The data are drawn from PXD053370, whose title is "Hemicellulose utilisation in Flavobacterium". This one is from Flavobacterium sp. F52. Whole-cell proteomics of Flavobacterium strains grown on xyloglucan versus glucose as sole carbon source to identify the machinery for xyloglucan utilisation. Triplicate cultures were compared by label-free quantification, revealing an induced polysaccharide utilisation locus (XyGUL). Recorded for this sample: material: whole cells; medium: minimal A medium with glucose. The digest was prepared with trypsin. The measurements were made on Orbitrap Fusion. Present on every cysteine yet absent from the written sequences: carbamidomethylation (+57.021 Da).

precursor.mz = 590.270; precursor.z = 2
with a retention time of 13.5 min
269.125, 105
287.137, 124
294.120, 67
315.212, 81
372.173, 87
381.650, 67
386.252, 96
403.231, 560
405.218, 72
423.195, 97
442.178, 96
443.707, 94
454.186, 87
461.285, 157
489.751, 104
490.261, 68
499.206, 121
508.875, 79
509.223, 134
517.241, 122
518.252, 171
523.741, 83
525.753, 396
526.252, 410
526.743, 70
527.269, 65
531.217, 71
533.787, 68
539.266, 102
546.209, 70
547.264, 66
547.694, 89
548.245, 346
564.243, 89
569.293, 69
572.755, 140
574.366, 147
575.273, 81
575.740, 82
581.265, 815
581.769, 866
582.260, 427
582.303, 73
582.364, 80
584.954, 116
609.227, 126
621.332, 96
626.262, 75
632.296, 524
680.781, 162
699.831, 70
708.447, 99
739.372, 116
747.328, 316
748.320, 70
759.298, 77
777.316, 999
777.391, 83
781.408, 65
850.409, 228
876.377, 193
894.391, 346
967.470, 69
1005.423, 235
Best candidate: ERFDNDVER
Confidence: confident
Modified residues: none | Formula: C48H74N16O19 | Bonds covered: 8 of 8 | Order taken from the database: none
Annotated peaks: b6+ (777.316); prec-NH3++ (581.769); prec-H2O++ (581.265); y3+ (403.231); y5+ (632.296); y8++ isotope (526.252); y8++ (525.753); b4+ (548.245); y7+ (894.391); y6+ (747.328); b8+ (1005.423); b7+ (876.377); y4+ (518.252); y2-NH3+ (287.137); y8-NH3++ (517.241); b2-NH3+ (269.125); b6-H2O+ (759.298); a3+ (405.218); b4-NH3+ (531.217)